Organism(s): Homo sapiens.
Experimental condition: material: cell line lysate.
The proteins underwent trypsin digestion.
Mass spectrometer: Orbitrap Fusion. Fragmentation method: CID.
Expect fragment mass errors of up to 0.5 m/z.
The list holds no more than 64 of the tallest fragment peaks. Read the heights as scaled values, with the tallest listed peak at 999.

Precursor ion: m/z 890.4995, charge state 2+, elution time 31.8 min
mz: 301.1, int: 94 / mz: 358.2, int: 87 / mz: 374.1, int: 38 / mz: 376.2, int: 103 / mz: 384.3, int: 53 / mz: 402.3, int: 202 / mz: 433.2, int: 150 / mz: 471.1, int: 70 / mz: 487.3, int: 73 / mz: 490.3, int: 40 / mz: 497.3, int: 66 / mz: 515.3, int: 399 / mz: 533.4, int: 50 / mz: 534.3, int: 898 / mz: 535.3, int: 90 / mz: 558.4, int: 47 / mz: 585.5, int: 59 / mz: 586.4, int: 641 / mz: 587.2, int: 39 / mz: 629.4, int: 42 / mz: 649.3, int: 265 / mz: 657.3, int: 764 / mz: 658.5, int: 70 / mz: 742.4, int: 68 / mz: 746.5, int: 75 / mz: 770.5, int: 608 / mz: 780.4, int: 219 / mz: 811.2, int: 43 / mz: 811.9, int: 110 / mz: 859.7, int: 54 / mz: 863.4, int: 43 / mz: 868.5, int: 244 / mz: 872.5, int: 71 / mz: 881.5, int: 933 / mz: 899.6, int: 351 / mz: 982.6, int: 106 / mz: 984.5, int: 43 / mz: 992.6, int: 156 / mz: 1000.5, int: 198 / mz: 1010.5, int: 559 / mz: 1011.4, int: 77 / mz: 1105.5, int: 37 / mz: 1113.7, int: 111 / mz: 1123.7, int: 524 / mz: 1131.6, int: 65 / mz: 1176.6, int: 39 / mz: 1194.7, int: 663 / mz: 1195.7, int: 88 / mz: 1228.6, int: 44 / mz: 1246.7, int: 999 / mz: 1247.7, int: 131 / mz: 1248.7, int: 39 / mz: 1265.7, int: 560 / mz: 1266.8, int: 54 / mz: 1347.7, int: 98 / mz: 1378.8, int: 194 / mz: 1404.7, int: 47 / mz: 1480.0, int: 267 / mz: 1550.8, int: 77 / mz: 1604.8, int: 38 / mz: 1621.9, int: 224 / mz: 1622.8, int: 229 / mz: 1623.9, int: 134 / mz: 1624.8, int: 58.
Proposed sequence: (+229.16)-ATLAALETMDTGK(+229.16) (confidence 99%)
PTMs: a TMT 6/10/11-plex tag on the N-terminus and a TMT 6/10/11-plex tag on K13; Formula: C71[13C]8H136N16[15N]2O25S; Precursor mass error: -0.5 ppm; Explained intensity: 80%; Bond coverage: 12 of 12; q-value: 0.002; From protein: Retinaldehyde dehydrogenase 3 (ALDH1A3, P47895); Position in protein: 112-124; Organism: Homo sapiens; Observed mass: 1778.984 Da; Residues whose order the peaks leave open: none
Assignments:
b1: 301.1
y1-H2O: 358.2
a2: 374.1
y1: 376.2
b2-H2O: 384.3
b2: 402.3
y2: 433.2
a3: 487.3
b3-H2O: 497.3
b3: 515.3
y3: 534.3
y3 13C: 535.3
a4: 558.4
b4: 586.4
b4 13C: 587.2
a5: 629.4
y4: 649.3
b5: 657.3
b5 13C: 658.5
a6: 742.4
b6: 770.5
y5: 780.4
y6-H2O: 863.4
b7: 899.6
b8-H2O: 982.6
y7-H2O: 992.6
b8: 1000.5
y7: 1010.5
y7 13C: 1011.4
y8-H2O: 1105.5
b9-H2O: 1113.7
y8: 1123.7
b9: 1131.6
y9-H2O: 1176.6
y9: 1194.7
y9 13C: 1195.7
b10-H2O: 1228.6
b10: 1246.7
b10 13C: 1247.7
y10: 1265.7
y10 13C: 1266.8
b11: 1347.7
y11: 1378.8
b12: 1404.7
y12: 1480.0